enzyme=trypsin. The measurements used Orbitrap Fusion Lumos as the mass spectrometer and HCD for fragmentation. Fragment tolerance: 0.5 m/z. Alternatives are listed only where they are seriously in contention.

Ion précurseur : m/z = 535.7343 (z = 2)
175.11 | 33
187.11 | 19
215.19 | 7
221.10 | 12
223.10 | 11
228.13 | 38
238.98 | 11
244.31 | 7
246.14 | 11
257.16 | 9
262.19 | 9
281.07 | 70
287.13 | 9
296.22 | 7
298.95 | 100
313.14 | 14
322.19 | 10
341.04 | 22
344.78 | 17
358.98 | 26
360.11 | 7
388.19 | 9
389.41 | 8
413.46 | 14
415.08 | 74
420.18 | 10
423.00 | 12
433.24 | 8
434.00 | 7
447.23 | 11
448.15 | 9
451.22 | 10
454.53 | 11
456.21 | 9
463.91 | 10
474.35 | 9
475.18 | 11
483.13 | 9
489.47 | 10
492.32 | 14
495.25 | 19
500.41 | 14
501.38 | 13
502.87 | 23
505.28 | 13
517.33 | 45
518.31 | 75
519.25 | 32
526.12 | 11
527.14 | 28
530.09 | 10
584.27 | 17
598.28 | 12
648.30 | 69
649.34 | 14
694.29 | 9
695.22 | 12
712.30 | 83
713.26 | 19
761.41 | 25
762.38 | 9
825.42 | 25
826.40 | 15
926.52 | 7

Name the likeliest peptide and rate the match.
GSTLNM[Oxidation]EM[Oxidation]R
Estimated confidence: confident, 99%

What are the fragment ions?
712.30 -> y5; 228.13 -> b3-H2O; 175.11 -> y1; 825.42 -> y6; 713.26 -> y5 13C; 826.40 -> y6 13C; 413.46 -> y6++; 598.28 -> y4; 695.22 -> y5-NH3; 246.14 -> b3; 451.22 -> y3; 322.19 -> y2; 463.91 -> y7++; 694.29 -> y5-H2O; 456.21 -> b5-NH3; 433.24 -> y3-H2O; 926.52 -> y7

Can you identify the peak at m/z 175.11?
m/z 175.11 is labelled y1, which refers to the last residue (R), charge 1+.

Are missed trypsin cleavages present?
Missed sites: 0.

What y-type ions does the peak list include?
y1, y2, y3, y4, y5, y6 and y7.

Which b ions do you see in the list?
b3.